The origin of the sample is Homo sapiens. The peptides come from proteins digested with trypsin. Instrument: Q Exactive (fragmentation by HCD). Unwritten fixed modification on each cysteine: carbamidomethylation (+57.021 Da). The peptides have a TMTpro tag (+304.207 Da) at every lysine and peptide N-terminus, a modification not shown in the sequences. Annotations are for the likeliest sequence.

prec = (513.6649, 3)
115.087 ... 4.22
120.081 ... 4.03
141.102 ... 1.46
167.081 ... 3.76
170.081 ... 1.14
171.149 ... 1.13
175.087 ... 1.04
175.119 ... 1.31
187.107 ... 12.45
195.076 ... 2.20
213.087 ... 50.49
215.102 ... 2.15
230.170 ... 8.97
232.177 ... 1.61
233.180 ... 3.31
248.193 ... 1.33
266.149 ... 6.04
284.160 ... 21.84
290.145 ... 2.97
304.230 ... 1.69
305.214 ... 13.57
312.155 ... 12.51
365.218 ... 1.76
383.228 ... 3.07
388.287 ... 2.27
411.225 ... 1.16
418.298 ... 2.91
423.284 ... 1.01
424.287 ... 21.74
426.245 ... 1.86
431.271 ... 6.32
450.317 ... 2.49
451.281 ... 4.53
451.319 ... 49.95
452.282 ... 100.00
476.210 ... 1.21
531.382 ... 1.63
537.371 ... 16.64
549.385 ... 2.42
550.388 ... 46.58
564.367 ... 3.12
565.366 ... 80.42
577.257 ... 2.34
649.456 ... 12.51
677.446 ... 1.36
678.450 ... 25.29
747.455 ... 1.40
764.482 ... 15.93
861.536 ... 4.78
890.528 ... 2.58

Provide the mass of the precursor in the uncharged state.
1537.973 Da, where the mass equals 3 times (m/z − 1.00728).

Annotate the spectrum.
y1+ +K at 451.319; y2+ +V at 550.388; y3+ +V at 649.456; y4+ +N[Deamidated] at 764.482; y5+ +P at 861.536; y5++ at 431.271; b1+ +F at 452.282; b2+ +I at 565.366; b3+ +I at 678.450; b5+ +PN[Deamidated] at 890.528; y4-NH3+ at 747.455; a1+ at 424.287; a2+ at 537.371; internal-N[Deamidated]V-CO at 187.107; internal-PN[Deamidated] at 213.087; internal-N[Deamidated]V at 215.102; internal-PN[Deamidated]V at 312.155; internal-PN[Deamidated]VV at 411.225; Imm-F at 120.081; tag ion at 305.214

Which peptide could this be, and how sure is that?
1. FIIPN[Deamidated]VVK: almost certain

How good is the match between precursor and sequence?
The deviation from the calculated m/z of 513.6649 is 0.0 ppm.

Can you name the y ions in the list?
y1, y2, y3, y4 and y5.

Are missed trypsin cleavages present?
None were missed.